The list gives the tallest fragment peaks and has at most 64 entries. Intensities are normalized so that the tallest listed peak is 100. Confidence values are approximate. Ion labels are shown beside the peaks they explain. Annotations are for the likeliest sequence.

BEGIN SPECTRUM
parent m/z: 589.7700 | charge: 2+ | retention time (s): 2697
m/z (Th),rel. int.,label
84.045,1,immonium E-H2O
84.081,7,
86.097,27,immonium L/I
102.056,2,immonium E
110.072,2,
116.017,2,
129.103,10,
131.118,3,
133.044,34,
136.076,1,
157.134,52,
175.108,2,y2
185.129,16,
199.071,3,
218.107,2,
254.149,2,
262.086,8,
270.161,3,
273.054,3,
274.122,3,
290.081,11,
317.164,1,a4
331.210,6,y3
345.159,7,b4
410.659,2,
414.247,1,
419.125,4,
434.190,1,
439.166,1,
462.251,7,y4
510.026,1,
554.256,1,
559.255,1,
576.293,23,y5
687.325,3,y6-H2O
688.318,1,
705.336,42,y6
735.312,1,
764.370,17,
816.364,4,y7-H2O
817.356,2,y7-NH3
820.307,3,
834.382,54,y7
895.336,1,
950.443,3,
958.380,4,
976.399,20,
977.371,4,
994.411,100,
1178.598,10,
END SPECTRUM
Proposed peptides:
1) GALCEENMRGV (0.99)
Precursor mass error: +2.9 ppm
Explained intensity: 35%
Bonds covered: 6 of 10
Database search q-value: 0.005
Source protein: Elongation factor 2 (EEF2, P13639)
Taxon: Homo sapiens
Observed mass: 1177.525 Da

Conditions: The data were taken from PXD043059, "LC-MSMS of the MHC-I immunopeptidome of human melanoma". The sample derives from Homo sapiens. Conditions of this sample: extract: MHC class I immunoprecipitated peptides. The peptides were measured without protease digestion. For these measurements the instrument was orbitrap.